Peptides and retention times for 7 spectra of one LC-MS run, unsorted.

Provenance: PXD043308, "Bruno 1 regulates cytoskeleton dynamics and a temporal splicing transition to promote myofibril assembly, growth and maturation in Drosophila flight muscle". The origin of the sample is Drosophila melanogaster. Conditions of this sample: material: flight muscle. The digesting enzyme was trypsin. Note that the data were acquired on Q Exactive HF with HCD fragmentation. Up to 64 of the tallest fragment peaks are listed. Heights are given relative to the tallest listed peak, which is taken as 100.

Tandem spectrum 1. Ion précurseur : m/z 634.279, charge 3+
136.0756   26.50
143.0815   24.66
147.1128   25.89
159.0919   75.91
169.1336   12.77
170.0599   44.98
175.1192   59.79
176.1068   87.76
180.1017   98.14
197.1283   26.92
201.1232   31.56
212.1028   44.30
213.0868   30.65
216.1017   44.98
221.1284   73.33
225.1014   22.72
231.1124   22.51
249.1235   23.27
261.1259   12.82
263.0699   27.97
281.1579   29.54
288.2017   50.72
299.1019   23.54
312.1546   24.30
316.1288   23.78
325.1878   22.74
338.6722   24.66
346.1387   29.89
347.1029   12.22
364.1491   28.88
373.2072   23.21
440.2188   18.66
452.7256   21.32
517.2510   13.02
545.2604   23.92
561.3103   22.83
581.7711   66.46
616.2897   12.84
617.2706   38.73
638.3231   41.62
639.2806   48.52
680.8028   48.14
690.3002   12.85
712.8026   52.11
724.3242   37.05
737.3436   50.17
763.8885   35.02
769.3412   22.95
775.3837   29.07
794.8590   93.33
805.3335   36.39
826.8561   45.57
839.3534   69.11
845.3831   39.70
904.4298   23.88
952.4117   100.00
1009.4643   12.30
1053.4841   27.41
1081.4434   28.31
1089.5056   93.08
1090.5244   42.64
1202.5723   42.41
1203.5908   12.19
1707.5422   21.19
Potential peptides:
#1 FTDIM(ox)DEEIDDERTR, 99%
Peak assignments: y1 = 175.12, a2 = 221.13, b2-H2O = 231.11, b2 = 249.12, y4++ = 281.16, y5++ = 338.67, b3-H2O = 346.14, b3 = 364.15, y7++ = 452.73, y8++ = 517.25, y4 = 561.31, y9++ = 581.77, y10++ = 639.28, y11-CH4SO++ = 680.80, y11++ = 712.80, y12-CH4SO++ = 737.34, y12++ = 769.34, y13-CH4SO++ = 794.86, y13++ = 826.86
RT: 45.9 min

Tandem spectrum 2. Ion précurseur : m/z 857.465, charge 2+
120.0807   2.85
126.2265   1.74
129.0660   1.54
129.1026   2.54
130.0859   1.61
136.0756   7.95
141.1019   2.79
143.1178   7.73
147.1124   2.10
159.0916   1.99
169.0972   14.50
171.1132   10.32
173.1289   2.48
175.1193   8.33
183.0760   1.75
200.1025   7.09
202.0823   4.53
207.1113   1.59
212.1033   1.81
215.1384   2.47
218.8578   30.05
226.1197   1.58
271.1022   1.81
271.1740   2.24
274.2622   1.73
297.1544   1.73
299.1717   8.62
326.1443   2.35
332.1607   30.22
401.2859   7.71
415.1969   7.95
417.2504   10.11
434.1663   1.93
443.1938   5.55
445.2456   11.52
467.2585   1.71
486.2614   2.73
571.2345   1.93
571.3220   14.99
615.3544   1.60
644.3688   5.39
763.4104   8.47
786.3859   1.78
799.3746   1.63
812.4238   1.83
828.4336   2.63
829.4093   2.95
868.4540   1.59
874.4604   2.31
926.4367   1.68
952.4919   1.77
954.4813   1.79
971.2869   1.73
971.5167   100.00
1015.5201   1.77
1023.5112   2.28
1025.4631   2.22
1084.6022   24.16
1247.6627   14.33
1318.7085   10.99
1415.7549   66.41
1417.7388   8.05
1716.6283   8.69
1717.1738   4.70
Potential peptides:
#1 VAQPAYLPTEQDILR, 99%
Peak assignments: immonium Y = 136.08, int PA-CO = 141.10, a2 = 143.12, int PA = 169.10, b2 = 171.11, y1 = 175.12, int AQ = 200.10, int QP = 226.12, a3 = 271.17, int AQP = 297.15, b3 = 299.17, int PAY = 332.16, y3 = 401.29, int PAYL = 445.25, b5 = 467.26, y8++ = 486.26, int PTEQD = 571.23, y5 = 644.37, y13-H2O++ = 763.41, y7 = 874.46, y8-NH3 = 954.48, y8 = 971.52, y9 = 1084.60, y10 = 1247.66, y11 = 1318.71, y12 = 1415.75
RT: 61.1 min

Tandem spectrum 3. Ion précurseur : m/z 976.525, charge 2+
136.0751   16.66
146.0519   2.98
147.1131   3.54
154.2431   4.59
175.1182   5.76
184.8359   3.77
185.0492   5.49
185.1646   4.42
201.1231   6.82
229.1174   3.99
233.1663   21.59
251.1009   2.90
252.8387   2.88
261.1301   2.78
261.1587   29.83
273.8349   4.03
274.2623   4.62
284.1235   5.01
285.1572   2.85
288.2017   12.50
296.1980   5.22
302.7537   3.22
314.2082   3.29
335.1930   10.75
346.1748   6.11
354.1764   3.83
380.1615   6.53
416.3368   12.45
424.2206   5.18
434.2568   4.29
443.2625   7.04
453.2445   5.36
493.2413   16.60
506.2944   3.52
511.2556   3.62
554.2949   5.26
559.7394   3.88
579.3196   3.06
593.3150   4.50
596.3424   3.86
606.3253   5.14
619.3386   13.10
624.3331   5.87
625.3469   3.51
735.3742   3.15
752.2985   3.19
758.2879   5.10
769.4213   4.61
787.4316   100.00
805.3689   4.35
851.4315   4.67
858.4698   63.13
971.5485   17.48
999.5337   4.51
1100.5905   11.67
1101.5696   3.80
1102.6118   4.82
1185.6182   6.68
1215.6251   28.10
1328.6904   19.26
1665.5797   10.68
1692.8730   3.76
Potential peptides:
#1 IFYSLLDEIAPAGQVTSK, 99%
Peak assignments: immonium Y = 136.08, y1 = 147.11, int SL = 201.12, int LD = 229.12, a2 = 233.17, int YS = 251.10, b2 = 261.16, int GQV = 285.16, int SLL-H2O = 296.20, int SLL = 314.21, y3 = 335.19, int PAGQ = 354.18, b3 = 424.22, y4 = 434.26, int PAGQV = 453.24, b4-H2O = 493.24, b4 = 511.26, int PAGQVT = 554.29, a5 = 596.34, b5-H2O = 606.33, y6 = 619.34, b5 = 624.33, y8-H2O = 769.42, y8 = 787.43, y9 = 858.47, y10 = 971.55, y11 = 1100.59, y12 = 1215.63, y13 = 1328.69
RT: 72.3 min

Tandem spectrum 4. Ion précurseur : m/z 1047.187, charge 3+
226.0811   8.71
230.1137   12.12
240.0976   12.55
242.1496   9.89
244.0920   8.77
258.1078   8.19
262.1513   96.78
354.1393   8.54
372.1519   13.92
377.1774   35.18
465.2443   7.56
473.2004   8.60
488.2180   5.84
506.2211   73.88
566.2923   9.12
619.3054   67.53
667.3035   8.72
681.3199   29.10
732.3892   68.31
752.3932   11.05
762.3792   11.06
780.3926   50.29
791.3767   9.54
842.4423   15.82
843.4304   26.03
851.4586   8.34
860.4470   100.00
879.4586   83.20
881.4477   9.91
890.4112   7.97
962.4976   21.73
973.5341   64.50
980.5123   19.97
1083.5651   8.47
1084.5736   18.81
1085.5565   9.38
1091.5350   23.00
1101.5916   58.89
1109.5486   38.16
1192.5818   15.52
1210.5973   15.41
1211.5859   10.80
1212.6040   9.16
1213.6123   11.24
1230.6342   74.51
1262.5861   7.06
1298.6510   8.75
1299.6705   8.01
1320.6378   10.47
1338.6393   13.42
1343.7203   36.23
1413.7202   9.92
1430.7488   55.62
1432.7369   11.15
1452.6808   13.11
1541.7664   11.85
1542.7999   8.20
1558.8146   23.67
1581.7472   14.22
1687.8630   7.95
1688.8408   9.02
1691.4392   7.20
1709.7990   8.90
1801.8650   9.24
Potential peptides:
#1 VIDHTDVVTETQNEQSLEQIQLLEDSR, 99%
Peak assignments: int NE-H2O = 226.08, int TQ = 230.11, int EQ-H2O = 240.10, int QI = 242.15, int NE = 244.09, int EQ = 258.11, y2 = 262.15, int DHT = 354.14, int QNE = 372.15, y3 = 377.18, b4 = 465.24, int ETQN = 473.20, y4 = 506.22, b5 = 566.29, y5 = 619.31, b6 = 681.32, y6 = 732.39, a7 = 752.39, b7-H2O = 762.38, b7 = 780.39, b14++ = 791.38, y7-H2O = 842.44, y7-NH3 = 843.43, a8 = 851.46, y7 = 860.45, b8 = 879.46, b16-NH3++ = 890.41, b9-H2O = 962.50, y8 = 973.53, b9 = 980.51, y9-NH3 = 1084.57, b10-H2O = 1091.54, y9 = 1101.59, b10 = 1109.55, b11-H2O = 1192.58, b11 = 1210.60, y10-NH3 = 1213.61, y10 = 1230.63, b12-H2O = 1320.64, y11 = 1343.72, y12-NH3 = 1413.72, y12 = 1430.75, y13-NH3 = 1541.77, y13 = 1558.81, b14 = 1581.75, y14 = 1687.86, b15 = 1709.80
RT: 62.7 min

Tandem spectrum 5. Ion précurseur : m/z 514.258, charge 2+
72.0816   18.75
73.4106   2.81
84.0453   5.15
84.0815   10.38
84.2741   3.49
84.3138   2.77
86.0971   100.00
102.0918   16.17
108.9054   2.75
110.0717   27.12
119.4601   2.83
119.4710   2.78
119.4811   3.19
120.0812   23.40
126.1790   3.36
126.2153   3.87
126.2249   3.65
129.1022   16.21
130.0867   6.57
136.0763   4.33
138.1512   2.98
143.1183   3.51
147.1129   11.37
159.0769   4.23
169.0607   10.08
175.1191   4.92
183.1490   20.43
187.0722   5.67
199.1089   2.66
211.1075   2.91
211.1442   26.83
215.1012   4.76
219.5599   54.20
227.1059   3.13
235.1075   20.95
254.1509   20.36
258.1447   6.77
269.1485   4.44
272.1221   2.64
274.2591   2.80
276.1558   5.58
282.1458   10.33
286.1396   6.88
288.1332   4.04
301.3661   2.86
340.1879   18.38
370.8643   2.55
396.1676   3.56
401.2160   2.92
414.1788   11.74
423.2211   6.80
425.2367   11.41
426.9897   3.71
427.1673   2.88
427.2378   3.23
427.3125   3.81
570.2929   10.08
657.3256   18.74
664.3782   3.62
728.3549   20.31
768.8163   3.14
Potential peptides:
#1 EGIASFFEK, 99%
Peak assignments: immonium E-H2O = 84.05, immonium K-NH3 = 84.08, immonium L/I = 86.10, immonium F = 120.08, y1-H2O = 129.10, y1-NH3 = 130.09, y1 = 147.11, a2 = 159.08, b2-H2O = 169.06, b2 = 187.07, y2-H2O = 258.14, y2 = 276.16, b3-H2O = 282.15, y3 = 423.22, y4 = 570.29, y5 = 657.33, y6 = 728.35
RT: 60.9 min

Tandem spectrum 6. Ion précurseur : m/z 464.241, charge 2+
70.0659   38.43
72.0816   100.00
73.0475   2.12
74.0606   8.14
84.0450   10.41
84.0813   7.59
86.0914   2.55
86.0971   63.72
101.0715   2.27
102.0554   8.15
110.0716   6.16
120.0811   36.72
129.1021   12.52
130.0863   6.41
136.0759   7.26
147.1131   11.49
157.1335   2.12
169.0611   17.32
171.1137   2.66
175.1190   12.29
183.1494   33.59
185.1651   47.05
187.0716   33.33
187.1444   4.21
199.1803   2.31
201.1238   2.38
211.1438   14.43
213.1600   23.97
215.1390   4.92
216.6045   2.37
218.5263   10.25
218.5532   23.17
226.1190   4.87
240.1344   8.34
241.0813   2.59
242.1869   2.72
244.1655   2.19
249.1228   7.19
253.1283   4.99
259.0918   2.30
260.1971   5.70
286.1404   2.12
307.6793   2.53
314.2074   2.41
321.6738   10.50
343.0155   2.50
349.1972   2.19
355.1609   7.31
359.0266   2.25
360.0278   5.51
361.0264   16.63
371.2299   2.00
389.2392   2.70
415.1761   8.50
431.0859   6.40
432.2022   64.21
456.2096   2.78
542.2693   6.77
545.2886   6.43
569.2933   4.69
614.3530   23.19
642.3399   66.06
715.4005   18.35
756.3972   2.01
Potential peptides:
#1 EGVPLPC(cam)R, 98%
Peak assignments: immonium P = 70.07, immonium V = 72.08, immonium E-H2O = 84.05, immonium L/I = 86.10, a1 = 102.06, b2-H2O = 169.06, y1 = 175.12, int PL-CO = 183.15, b2 = 187.07, int PL = 211.14, b3 = 286.14, y5++ = 321.67, y3-NH3 = 415.18, y3 = 432.20, y4 = 545.29, y5 = 642.34
RT: 42.2 min

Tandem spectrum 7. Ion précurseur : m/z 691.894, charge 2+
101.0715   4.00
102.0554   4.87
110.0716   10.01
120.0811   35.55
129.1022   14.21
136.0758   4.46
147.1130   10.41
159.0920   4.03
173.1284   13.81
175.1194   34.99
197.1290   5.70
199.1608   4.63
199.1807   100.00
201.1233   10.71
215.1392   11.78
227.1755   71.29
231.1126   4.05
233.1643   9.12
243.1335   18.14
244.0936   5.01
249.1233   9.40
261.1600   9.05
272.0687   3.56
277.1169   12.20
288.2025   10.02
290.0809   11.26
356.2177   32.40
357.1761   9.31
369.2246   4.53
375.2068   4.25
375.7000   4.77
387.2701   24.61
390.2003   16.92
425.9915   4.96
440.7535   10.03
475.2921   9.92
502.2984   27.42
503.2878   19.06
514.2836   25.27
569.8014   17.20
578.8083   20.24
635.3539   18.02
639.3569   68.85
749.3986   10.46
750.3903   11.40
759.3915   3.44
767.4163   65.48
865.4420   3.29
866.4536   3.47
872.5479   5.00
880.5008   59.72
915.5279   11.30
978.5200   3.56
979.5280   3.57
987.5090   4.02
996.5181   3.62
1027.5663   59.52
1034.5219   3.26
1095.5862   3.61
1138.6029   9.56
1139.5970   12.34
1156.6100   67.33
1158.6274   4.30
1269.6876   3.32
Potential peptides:
#1 LLEFLQHDVIR, 99%
Peak assignments: immonium Q = 101.07, immonium E = 102.06, immonium H = 110.07, immonium F = 120.08, y1 = 175.12, a2 = 199.18, int LE-CO = 215.14, b2 = 227.18, int FL-CO = 233.16, int LE = 243.13, int EF-CO = 249.12, int FL = 261.16, int EF = 277.12, y2 = 288.20, b3 = 356.22, y6-H2O++ = 375.21, y6-NH3++ = 375.70, y3 = 387.27, int LEF = 390.20, y7++ = 440.75, a4 = 475.29, y4 = 502.30, b4 = 503.29, y8++ = 514.28, y9-H2O++ = 569.80, y9++ = 578.81, y10++ = 635.35, y5 = 639.36, y6-H2O = 749.40, y6-NH3 = 750.39, y6 = 767.42, y7 = 880.50, b8 = 996.52, y8 = 1027.57, b9 = 1095.59, y9-H2O = 1138.60, y9-NH3 = 1139.60, y9 = 1156.61, y10 = 1269.69
RT: 62.4 min